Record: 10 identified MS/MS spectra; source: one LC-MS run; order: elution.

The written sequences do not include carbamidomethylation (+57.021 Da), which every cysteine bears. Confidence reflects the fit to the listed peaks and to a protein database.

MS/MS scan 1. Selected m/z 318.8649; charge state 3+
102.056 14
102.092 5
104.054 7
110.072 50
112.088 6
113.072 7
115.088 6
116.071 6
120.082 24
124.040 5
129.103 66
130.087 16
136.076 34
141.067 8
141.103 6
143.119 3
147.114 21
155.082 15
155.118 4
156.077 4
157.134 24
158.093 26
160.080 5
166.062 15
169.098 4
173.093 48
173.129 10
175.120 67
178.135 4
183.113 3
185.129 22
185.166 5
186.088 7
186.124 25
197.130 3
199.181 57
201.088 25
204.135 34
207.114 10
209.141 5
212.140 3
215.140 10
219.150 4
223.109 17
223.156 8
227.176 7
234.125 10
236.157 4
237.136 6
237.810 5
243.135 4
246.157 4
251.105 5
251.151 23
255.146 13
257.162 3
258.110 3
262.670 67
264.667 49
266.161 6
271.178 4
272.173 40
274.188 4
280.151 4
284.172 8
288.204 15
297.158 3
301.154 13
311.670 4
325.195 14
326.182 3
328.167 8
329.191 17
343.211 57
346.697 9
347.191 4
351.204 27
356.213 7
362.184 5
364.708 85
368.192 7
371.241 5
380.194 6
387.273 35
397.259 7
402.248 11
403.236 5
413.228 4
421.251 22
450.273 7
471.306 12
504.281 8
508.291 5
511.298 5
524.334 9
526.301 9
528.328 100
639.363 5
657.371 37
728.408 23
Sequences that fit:
- LIAEGKAPR (high)
Intensity explained: 41%
Cleavages seen: 8 of 8
Protein: Cytosolic 10-formyltetrahydrofolate dehydrogenase (ALDH1L1, O75891)
Taxon: Homo sapiens
Interpreted peaks: 102.06 is immonium E | 112.09 is immonium R-NH3 | 158.09 is y(1)-NH3 | 175.12 is y(1) | 199.18 is a(2) | 227.18 is b(2) | 236.16 is y(4)++ | 255.15 is y(2)-NH3 | 257.16 is int(GKA) | 258.11 is int(AEG) | 264.67 is y(5)++ | 272.17 is y(2) | 326.18 is y(3)-NH3 | 329.19 is y(6)++ | 343.21 is y(3) | 364.71 is y(7)++ | 421.25 is y(8)++ | 471.31 is y(4) | 511.30 is y(5)-NH3 | 528.33 is y(5) | 639.36 is y(6)-H2O | 657.37 is y(6) | 728.41 is y(7)

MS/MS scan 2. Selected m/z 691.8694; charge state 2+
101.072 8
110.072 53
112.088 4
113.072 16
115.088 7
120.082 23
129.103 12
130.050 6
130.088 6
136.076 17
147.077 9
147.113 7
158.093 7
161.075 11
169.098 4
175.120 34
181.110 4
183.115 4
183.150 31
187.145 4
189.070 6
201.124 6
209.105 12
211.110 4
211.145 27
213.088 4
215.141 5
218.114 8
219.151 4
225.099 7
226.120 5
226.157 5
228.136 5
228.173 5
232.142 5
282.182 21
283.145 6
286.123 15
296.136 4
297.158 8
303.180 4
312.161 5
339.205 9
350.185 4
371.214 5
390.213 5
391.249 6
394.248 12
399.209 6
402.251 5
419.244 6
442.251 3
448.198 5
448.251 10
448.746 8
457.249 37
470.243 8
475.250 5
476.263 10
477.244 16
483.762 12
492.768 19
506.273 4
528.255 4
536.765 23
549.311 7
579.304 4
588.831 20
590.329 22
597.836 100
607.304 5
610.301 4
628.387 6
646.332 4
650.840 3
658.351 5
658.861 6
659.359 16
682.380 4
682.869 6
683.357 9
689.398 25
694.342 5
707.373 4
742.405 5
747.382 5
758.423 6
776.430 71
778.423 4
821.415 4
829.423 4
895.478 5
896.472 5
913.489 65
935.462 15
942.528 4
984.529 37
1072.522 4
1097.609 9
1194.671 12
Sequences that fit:
- GMPLAHSVLSSGAR (high)
Intensity explained: 67%
Cleavages seen: 11 of 13
Protein: Long-chain fatty acid transport protein 5 (SLC27A5, Q9Y2P5)
Taxon: Homo sapiens
Interpreted peaks: 110.07 is immonium H | 112.09 is immonium R-NH3 | 158.09 is y(1)-NH3 | 161.08 is a(2) | 175.12 is y(1) | 181.11 is int(AH-CO) | 183.12 is int(LS-H2O) | 183.15 is int(PL-CO) | 189.07 is b(2) | 201.12 is int(LS) | 209.11 is int(AH) | 211.15 is int(PL) | 225.10 is int(HS) | 282.18 is int(PLA) | 286.12 is b(3) | 296.14 is int(AHS) | 303.18 is y(3) | 371.21 is a(4) | 390.21 is y(4) | 399.21 is b(4) | 419.24 is int(PLAH) | 442.25 is a(5) | 457.25 is y(9)++ | 470.24 is b(5) | 477.24 is y(5) | 483.76 is y(10)-H2O++ | 492.77 is y(10)++ | 506.27 is int(PLAHS) | 549.31 is y(11)++ | 588.83 is y(12)-H2O++ | 590.33 is y(6) | 597.84 is y(12)++ | 607.30 is b(6) | 682.87 is precursor-H2O++ | 683.36 is precursor-NH3++ | 689.40 is y(7) | 694.34 is b(7) | 758.42 is y(8)-H2O | 776.43 is y(8) | 895.48 is y(9)-H2O | 896.47 is y(9)-NH3 | 913.49 is y(9) | 984.53 is y(10) | 1097.61 is y(11) | 1194.67 is y(12)

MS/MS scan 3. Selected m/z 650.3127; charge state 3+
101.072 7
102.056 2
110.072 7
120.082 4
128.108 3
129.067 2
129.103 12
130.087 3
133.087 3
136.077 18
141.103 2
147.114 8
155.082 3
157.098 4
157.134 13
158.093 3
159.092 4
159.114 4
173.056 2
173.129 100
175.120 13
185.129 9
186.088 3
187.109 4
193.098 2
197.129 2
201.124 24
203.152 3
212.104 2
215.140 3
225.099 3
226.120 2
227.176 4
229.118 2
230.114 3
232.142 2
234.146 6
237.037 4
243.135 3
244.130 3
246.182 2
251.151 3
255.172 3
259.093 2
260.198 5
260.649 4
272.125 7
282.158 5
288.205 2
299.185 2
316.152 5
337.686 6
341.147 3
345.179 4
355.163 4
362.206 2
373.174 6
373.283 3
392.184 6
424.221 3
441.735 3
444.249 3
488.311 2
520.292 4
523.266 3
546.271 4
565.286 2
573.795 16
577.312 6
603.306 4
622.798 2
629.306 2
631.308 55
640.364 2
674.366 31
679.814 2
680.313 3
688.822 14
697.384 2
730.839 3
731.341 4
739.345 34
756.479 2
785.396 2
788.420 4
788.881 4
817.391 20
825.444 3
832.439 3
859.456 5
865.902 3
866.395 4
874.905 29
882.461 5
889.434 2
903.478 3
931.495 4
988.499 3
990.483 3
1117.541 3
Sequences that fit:
- SLDGVTN[Deamidated]DRTASQGQWGR (high)
Intensity explained: 59%
Cleavages seen: 12 of 17
Protein: 7-dehydrocholesterol reductase (DHCR7, Q9UBM7)
Taxon: Homo sapiens
Interpreted peaks: 101.07 is immonium Q | 129.10 is int(GV-CO) | 157.10 is int(GV) | 158.09 is y(1)-NH3 | 159.09 is immonium W | 173.06 is int(DG) | 173.13 is a(2) | 175.12 is y(1) | 186.09 is int(QG) | 201.12 is b(2) | 229.12 is int(LD) | 232.14 is y(2) | 272.13 is int(DGV) | 316.15 is b(3) | 345.18 is a(4) | 355.16 is b(4)-H2O | 373.17 is b(4) | 565.29 is y(10)-NH3++ | 573.80 is y(10)++ | 603.31 is y(5) | 622.80 is y(11)-NH3++ | 631.31 is y(11)++ | 679.81 is y(12)-H2O++ | 680.31 is y(12)-NH3++ | 688.82 is y(12)++ | 730.84 is y(13)-NH3++ | 731.34 is y(13)-NH3++ iso1 | 739.35 is y(13)++ | 788.88 is y(14)++ | 817.39 is y(15)++ | 865.90 is y(16)-H2O++ | 866.40 is y(16)-NH3++ | 874.91 is y(16)++ | 889.43 is y(8) | 990.48 is y(9)

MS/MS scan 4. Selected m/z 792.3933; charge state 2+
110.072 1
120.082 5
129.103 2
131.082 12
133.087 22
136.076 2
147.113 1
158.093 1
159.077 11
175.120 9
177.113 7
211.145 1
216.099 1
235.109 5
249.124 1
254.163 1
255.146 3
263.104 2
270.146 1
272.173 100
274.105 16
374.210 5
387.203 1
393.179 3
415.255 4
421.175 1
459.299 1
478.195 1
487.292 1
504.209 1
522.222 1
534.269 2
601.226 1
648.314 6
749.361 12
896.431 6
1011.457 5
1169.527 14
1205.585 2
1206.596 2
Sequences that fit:
- TKGKSADFTNFDPR (fairly high)
Intensity explained: 79%
Cleavages seen: 9 of 13
Protein: Carbonic anhydrase 2 (CA2, P00918)
Taxon: Homo sapiens
Interpreted peaks: 120.08 is immonium F | 131.08 is int(SA-CO) | 158.09 is y(1)-NH3 | 159.08 is int(SA) | 175.12 is y(1) | 216.10 is int(TN) | 235.11 is int(DF-CO) | 249.12 is int(FT) | 254.16 is y(2)-H2O | 255.15 is y(2)-NH3 | 263.10 is int(DF) | 270.15 is b(3)-NH3 | 272.17 is y(2) | 274.11 is int(SAD) | 387.20 is y(3) | 421.18 is int(SADF) | 478.20 is int(DFTN) | 534.27 is y(4) | 648.31 is y(5) | 749.36 is y(6) | 896.43 is y(7) | 1011.46 is y(8) | 1169.53 is y(10)

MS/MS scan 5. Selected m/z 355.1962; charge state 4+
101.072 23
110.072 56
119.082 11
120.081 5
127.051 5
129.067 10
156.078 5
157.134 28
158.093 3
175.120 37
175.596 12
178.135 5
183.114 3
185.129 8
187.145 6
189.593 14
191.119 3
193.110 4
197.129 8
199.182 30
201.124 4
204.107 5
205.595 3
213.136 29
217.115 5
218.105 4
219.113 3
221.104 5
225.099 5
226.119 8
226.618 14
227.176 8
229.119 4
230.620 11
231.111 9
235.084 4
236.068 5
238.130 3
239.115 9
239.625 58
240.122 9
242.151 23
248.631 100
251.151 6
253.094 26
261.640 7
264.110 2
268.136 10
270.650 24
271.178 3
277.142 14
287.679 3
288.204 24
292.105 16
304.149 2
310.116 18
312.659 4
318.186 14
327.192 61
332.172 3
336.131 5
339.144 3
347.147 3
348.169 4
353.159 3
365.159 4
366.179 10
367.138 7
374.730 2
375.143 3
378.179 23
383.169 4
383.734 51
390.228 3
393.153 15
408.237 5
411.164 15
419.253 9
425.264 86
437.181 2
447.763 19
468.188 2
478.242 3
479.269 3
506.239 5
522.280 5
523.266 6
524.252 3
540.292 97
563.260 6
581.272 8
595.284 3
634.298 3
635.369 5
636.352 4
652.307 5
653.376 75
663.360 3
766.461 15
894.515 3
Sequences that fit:
- GDHTLGALLDHLR (high)
Intensity explained: 68%
Cleavages seen: 10 of 12
Protein: Transferrin receptor protein 2 (TFR2, Q9UP52)
Taxon: Homo sapiens
Interpreted peaks: 101.07 is int(GA-CO) | 110.07 is immonium H | 129.07 is int(GA) | 157.13 is int(AL-CO) | 158.09 is y(1)-NH3 | 175.12 is y(1) | 185.13 is int(AL) | 199.18 is int(LL-CO) | 201.12 is int(LD-CO) | 213.14 is y(3)++ | 221.10 is int(HT-H2O) | 225.10 is int(DH-CO) | 227.18 is int(LL) | 229.12 is int(LD) | 239.12 is int(HT) | 242.15 is int(LGA) | 251.15 is int(HL) | 253.09 is int(DH) | 270.65 is y(4)++ | 271.18 is y(2)-NH3 | 288.20 is y(2) | 292.11 is b(3)-H2O | 310.12 is b(3) | 318.19 is y(5)-H2O++ | 327.19 is y(5)++ | 366.18 is int(LDH) | 374.73 is y(6)-H2O++ | 383.17 is a(4) | 383.73 is y(6)++ | 393.15 is b(4)-H2O | 408.24 is y(3)-NH3 | 411.16 is b(4) | 419.25 is y(7)++ | 425.26 is y(3) | 447.76 is y(8)++ | 506.24 is b(5)-H2O | 522.28 is y(4)-H2O | 523.27 is y(4)-NH3 | 524.25 is b(5) | 540.29 is y(4) | 563.26 is b(6)-H2O | 581.27 is b(6) | 634.30 is b(7)-H2O | 635.37 is y(5)-H2O | 636.35 is y(5)-NH3 | 652.31 is b(7) | 653.38 is y(5) | 766.46 is y(6) | 894.52 is y(8)

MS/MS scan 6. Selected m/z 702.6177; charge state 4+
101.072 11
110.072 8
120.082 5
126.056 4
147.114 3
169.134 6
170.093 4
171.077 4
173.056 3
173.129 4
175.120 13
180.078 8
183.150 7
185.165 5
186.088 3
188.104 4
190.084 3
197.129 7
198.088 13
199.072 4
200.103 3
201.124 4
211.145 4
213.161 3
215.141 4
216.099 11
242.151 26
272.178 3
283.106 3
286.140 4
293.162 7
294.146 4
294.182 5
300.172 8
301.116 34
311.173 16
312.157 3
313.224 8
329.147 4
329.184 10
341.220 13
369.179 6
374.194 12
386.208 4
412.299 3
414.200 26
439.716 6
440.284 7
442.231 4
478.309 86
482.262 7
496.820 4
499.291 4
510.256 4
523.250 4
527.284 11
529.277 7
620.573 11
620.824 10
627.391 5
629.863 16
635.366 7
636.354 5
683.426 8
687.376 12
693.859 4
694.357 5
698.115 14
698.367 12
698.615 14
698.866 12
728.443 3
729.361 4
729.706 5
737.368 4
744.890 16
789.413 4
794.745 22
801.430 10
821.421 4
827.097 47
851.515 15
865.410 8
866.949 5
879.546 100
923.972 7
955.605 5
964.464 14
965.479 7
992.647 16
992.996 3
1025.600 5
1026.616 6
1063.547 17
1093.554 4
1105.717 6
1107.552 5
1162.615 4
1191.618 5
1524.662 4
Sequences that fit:
- QSLPPVTTHNMIDDSTDPILSTIRR (high)
Intensity explained: 42%
Cleavages seen: 12 of 24
Protein: Glycogen [starch] synthase, liver (GYS2, P54840)
Taxon: Homo sapiens
Interpreted peaks: 101.07 is a(1) | 110.07 is immonium H | 175.12 is y(1) | 188.10 is a(2) | 198.09 is b(2)-H2O | 199.07 is b(2)-NH3 | 216.10 is b(2) | 294.18 is int(PPV) | 311.17 is b(3)-H2O | 312.16 is b(3)-NH3 | 329.18 is b(3) | 478.31 is y(8)++ | 529.28 is b(10)-H2O++ | 620.57 is y(22)++++ | 620.82 is y(22)++++ iso1 | 629.86 is y(11)++ | 687.38 is y(12)++ | 698.12 is precursor-H2O++++ | 698.37 is precursor-NH3++++ | 698.62 is precursor-NH3++++ iso1 | 698.87 is precursor-NH3++++ iso2 | 728.44 is y(6)-NH3 | 744.89 is y(13)++ | 794.75 is y(21)+++ | 801.43 is y(14)++ | 827.10 is y(22)+++ | 866.95 is y(15)++ | 923.97 is y(16)++ | 955.61 is y(8) | 1093.55 is y(19)++ | 1191.62 is y(21)++

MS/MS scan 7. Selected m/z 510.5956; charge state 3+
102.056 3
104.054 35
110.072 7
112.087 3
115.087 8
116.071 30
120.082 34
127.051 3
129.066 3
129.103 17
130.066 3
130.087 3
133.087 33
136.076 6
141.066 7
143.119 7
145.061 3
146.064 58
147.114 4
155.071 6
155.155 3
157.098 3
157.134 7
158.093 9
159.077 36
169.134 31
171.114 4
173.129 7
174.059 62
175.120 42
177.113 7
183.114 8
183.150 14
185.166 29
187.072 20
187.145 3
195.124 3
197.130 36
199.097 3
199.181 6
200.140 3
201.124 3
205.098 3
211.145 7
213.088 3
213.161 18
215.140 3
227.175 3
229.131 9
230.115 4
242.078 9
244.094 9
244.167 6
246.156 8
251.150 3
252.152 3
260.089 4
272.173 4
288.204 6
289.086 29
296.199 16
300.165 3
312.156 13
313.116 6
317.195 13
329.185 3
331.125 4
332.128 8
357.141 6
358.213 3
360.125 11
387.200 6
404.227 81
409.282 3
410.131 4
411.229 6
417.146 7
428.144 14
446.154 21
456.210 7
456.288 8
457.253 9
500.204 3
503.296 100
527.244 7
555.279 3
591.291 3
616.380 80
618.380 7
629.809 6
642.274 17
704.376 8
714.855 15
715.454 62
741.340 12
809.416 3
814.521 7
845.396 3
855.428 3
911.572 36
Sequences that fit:
- [Carbamyl]-MNAGSDPVVIVSAAR (fairly high)
Intensity explained: 42%
Cleavages seen: 9 of 14
Protein: Acetyl-CoA acetyltransferase, cytosolic (ACAT2, Q9BWD1)
Taxon: Homo sapiens
Interpreted peaks: 104.05 is immonium M | 112.09 is immonium R-NH3 | 158.09 is y(1)-NH3 | 175.12 is y(1) | 229.13 is y(2)-NH3 | 230.12 is int(SAA) | 242.08 is int(GSD-H2O) | 246.16 is y(2) | 252.15 is y(5)++ | 260.09 is int(GSD) | 296.20 is int(PVV) | 300.17 is y(3)-NH3 | 312.16 is int(DPV) | 317.20 is y(3) | 329.19 is int(VSAA) | 331.13 is int(AGSD) | 357.14 is int(GSDP) | 387.20 is y(4)-NH3 | 404.23 is y(4) | 409.28 is int(PVVI) | 411.23 is int(DPVV) | 456.29 is y(9)++ | 503.30 is y(5) | 616.38 is y(6) | 715.45 is y(7) | 814.52 is y(8) | 911.57 is y(9)

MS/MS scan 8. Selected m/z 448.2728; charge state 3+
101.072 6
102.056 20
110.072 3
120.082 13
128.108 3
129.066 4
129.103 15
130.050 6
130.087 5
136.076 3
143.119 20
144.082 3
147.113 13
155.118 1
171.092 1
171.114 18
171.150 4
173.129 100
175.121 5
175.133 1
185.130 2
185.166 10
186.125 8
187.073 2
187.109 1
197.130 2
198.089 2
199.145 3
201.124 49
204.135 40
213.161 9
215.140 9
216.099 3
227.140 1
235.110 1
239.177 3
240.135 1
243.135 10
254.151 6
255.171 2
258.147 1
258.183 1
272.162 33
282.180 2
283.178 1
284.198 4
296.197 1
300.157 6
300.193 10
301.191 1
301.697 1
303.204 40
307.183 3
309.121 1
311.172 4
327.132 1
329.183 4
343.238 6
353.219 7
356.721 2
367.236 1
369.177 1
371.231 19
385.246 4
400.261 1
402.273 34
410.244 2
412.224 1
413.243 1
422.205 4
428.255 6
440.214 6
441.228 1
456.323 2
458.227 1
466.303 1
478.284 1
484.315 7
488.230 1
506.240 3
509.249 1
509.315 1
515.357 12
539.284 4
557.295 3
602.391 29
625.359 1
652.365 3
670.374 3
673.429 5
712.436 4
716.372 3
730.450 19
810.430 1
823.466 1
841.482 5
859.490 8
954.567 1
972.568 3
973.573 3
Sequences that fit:
- SLAVLEGASLVVGK (high)
Intensity explained: 85%
Cleavages seen: 12 of 13
Protein: Probable imidazolonepropionase (AMDHD1, Q96NU7)
Taxon: Homo sapiens
Interpreted peaks: 101.07 is int(GA-CO) | 102.06 is immonium E | 129.07 is int(GA) | 129.10 is y(1)-H2O | 130.09 is y(1)-NH3 | 143.12 is int(AV-CO) | 147.11 is y(1) | 171.11 is int(AV) | 171.15 is int(VV-CO) | 173.13 is a(2) | 185.13 is int(LA) | 185.17 is int(VL-CO) | 186.13 is y(2)-H2O | 187.07 is int(EG) | 187.11 is y(2)-NH3 | 198.09 is int(GAS-H2O) | 199.15 is int(VV) | 201.12 is b(2) | 204.14 is y(2) | 213.16 is int(VL) | 215.14 is int(LE-CO) | 216.10 is int(GAS) | 243.14 is int(LE) | 254.15 is b(3)-H2O | 258.18 is y(5)++ | 272.16 is b(3) | 282.18 is int(SLV-H2O) | 284.20 is int(LAV) | 300.16 is int(LEG) | 300.19 is int(SLV) | 301.70 is y(6)++ | 303.20 is y(3) | 329.18 is int(GASL) | 343.24 is a(4) | 353.22 is b(4)-H2O | 356.72 is y(8)-H2O++ | 371.23 is b(4) | 385.25 is y(4)-NH3 | 402.27 is y(4) | 413.24 is int(AVLE) | 456.32 is a(5) | 466.30 is b(5)-H2O | 478.28 is y(10)-NH3++ | 484.32 is b(5) | 515.36 is y(5) | 602.39 is y(6) | 652.37 is b(7)-H2O | 670.37 is b(7) | 673.43 is y(7) | 712.44 is y(8)-H2O | 730.45 is y(8) | 841.48 is y(9)-H2O | 859.49 is y(9) | 954.57 is y(10)-H2O | 972.57 is y(10) | 973.57 is y(10) iso1

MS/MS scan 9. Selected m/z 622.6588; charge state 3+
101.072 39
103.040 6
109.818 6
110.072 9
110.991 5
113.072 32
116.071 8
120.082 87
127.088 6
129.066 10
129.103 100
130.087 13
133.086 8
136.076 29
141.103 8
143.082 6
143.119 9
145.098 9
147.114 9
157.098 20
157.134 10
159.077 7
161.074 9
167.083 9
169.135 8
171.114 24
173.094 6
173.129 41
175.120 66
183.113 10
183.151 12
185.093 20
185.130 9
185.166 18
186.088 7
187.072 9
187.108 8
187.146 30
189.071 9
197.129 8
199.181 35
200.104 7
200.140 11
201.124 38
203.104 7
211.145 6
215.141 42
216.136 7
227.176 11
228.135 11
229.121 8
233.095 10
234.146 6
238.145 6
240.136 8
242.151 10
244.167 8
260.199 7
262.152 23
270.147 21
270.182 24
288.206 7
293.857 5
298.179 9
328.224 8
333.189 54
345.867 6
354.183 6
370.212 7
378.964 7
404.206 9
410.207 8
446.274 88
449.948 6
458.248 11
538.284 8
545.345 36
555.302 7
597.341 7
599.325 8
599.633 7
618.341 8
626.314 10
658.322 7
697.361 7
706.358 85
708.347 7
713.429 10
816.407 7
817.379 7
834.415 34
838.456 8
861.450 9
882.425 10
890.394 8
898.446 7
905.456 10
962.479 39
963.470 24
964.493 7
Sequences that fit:
- GMTTLLSSLGAQ[Deamidated]CVIASR (high)
Intensity explained: 25%
Cleavages seen: 10 of 17
Protein: 2,4-dienoyl-CoA reductase [(3E)-enoyl-CoA-producing], mitochondrial (DECR1, Q16698)
Taxon: Homo sapiens
Interpreted peaks: 161.07 is a(2) | 175.12 is y(1) | 189.07 is b(2) | 242.15 is int(LGA) | 262.15 is y(2) | 328.22 is int(TLL) | 333.19 is y(3) | 446.27 is y(4) | 538.28 is y(10)++ | 545.35 is y(5) | 599.33 is b(6)-H2O | 816.41 is y(7)-H2O | 834.42 is y(7) | 905.46 is y(8) | 962.48 is y(9)

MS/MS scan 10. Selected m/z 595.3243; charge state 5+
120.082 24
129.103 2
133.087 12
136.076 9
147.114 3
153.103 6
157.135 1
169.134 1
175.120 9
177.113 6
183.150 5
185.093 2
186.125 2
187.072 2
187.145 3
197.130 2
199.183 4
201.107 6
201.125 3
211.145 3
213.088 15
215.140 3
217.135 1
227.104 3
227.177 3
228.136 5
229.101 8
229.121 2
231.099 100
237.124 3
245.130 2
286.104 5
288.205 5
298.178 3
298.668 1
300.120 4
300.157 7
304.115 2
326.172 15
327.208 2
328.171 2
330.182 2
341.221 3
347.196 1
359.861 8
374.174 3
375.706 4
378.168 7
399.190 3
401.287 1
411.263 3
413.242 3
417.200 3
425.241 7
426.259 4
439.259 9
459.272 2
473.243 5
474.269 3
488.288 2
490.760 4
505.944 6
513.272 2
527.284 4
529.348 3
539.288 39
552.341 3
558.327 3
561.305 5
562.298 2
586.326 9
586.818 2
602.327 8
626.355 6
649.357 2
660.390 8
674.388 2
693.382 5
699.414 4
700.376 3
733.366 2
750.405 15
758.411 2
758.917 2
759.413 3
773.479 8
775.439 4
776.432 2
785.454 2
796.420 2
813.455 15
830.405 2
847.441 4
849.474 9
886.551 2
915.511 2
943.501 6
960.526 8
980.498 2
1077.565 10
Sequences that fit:
- ADIINVVNGPITYSPDILPMVGPHQGVR (high)
Intensity explained: 32%
Cleavages seen: 14 of 27
Protein: Dimethylglycine dehydrogenase, mitochondrial (DMGDH, Q9UI17)
Taxon: Homo sapiens
Interpreted peaks: 136.08 is immonium Y | 175.12 is y(1) | 187.07 is b(2) | 298.67 is y(5)++ | 300.12 is int(SPD) | 300.16 is b(3) | 326.17 is int(PDI) | 328.17 is int(PMV) | 341.22 is int(IIN) | 347.20 is y(6)++ | 359.86 is y(10)+++ | 375.71 is y(7)++ | 413.24 is b(4) | 425.24 is y(8)++ | 439.26 is int(PDIL) | 459.27 is y(4) | 490.76 is y(9)++ | 505.94 is y(14)+++ | 527.28 is b(5) | 539.29 is y(10)++ | 626.36 is b(6) | 693.38 is y(6) | 750.41 is y(7) | 758.41 is y(14)++ | 758.92 is y(14)++ iso1 | 759.41 is y(14)++ iso2 | 849.47 is y(8) | 1077.57 is y(10)

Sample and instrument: Biological source: Homo sapiens. Recorded for this sample: method: Q Exactive, LC-MS/MS. The protein sample was treated with trypsin for digestion. Ion dissociation was performed by HCD.